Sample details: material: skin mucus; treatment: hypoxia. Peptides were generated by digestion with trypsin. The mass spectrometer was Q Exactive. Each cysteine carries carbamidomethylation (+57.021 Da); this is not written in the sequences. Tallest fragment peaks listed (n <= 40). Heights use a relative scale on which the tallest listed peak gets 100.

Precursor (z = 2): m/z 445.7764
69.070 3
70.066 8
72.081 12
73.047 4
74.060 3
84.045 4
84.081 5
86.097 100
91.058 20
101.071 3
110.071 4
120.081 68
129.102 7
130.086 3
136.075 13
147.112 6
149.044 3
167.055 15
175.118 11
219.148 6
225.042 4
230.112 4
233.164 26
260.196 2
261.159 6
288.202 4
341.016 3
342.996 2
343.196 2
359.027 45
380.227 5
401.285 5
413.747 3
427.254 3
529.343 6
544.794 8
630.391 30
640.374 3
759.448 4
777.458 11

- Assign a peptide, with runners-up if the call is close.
  IFTQLIR
Reliability: 98%
Other possibilities: none close

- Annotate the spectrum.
  74.060 → imm. T
84.045 → imm. Q-NH3
86.097 → imm. L/I
101.071 → imm. Q
120.081 → imm. F
175.118 → y1
230.112 → internal TQ
233.164 → a2
261.159 → b2
288.202 → y2
343.196 → internal TQL
380.227 → y6-H2O 2+
401.285 → y3
529.343 → y4
630.391 → y5
759.448 → y6-H2O
777.458 → y6

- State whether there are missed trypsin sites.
  No missed sites.

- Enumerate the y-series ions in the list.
  y1, y2, y3, y4, y5 and y6.

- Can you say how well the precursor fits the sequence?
  The computed m/z is 445.7765; the error is therefore -0.3 ppm.

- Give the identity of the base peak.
  The annotation at m/z 86.097 is imm. L/I, which stands for the immonium ion of leucine or isoleucine.